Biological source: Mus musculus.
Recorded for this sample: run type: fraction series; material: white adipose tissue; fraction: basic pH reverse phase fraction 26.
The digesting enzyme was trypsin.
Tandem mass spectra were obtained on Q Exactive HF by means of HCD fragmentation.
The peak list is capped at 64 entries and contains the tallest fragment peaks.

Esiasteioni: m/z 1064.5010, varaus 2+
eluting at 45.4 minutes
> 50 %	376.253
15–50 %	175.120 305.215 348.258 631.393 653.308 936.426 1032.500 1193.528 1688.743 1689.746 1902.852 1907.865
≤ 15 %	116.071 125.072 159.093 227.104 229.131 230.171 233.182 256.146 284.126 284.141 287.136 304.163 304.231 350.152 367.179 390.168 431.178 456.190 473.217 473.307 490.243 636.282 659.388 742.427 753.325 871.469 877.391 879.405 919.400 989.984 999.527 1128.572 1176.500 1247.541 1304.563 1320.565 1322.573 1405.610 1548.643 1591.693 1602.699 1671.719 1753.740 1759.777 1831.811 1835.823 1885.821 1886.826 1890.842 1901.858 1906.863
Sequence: (+304.21)-APWM(+15.99)EQEGPEYWER (almost certain, 99%)
Calculated monoisotopic mass: 2126.9692 Da | Intensity explained: 79% | Neutral mass: 2126.987 Da
Peak annotations:
* 376.253 = b1
* 936.426 = y7
* 1689.746 = y13-64 13C
* 348.258 = a1
* 1688.743 = y13-64
* 653.308 = y4
* 175.120 = y1
* 305.215 = tag ion
* 1032.500 = precursor-64(2+)
* 1193.528 = y9
* 631.393 = a3
* 1322.573 = y10
* 879.405 = y6
* 1405.610 = y11-64
* 284.141 = PW internal
* 1304.563 = y10-18
* 659.388 = b3
* 256.146 = PW-28 internal
* 490.243 = y3
* 227.104 = PE internal
* 1176.500 = y9-17
* 284.126 = EGP internal
* 159.093 = W immonium
* 742.427 = b4-64
* 919.400 = y7-17
* 304.163 = y2
* 473.217 = y3-17
* 1591.693 = y12-64
* 431.178 = PWM(+15.99) internal
* 999.527 = b6-64
* 390.168 = PEY internal
* 871.469 = b5-64
* 1128.572 = b7-64
* 473.307 = b2
* 636.282 = y4-17
* 287.136 = y2-17
* 350.152 = YW internal